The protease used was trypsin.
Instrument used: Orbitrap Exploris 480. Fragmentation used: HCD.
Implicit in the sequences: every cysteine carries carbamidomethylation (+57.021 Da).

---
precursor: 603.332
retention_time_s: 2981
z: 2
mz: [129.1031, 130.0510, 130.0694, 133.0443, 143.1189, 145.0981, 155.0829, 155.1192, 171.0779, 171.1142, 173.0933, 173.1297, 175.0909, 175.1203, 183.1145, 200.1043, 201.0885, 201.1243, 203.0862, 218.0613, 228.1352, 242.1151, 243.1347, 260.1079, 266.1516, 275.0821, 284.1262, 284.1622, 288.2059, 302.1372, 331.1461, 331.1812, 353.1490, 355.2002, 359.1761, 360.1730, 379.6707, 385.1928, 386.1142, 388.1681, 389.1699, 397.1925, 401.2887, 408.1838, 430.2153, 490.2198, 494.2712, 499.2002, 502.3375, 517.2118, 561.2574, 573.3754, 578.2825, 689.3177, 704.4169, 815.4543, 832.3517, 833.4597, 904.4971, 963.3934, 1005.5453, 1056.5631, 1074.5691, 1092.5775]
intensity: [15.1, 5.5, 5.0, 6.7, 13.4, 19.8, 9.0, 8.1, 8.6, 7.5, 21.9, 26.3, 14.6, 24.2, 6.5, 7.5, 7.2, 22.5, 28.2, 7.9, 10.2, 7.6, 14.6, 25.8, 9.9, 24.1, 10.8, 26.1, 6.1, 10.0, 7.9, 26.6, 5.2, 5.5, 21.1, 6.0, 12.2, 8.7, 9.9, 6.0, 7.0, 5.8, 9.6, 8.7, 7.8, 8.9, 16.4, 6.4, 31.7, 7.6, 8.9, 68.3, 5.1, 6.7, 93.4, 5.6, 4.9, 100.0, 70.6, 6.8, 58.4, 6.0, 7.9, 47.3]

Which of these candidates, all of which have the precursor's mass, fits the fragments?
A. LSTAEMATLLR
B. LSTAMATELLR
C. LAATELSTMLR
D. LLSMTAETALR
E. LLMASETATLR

LSTAEMATLLR, option A.

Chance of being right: 99%
Ion assignments:
int. TA-CO 145.0981
int. TA-H2O 155.0829
int. TA 173.0933
a2 173.1297
int. MA-CO 175.0909
y1 175.1203
b2-H2O 183.1145
int. AE 201.0885
b2 201.1243
int. MA 203.0862
int. TAE-H2O 284.1262
b3-H2O 284.1622
y2 288.2059
int. TAE 302.1372
b4-H2O 355.2002
int. STAE 389.1699
y3 401.2887
y9-H2O 2+ 494.2712
y4 502.3375
y5 573.3754
y6 704.4169
y7-H2O 815.4543
y7 833.4597
y8 904.4971
y9 1005.5453
y10-H2O 1074.5691
y10 1092.5775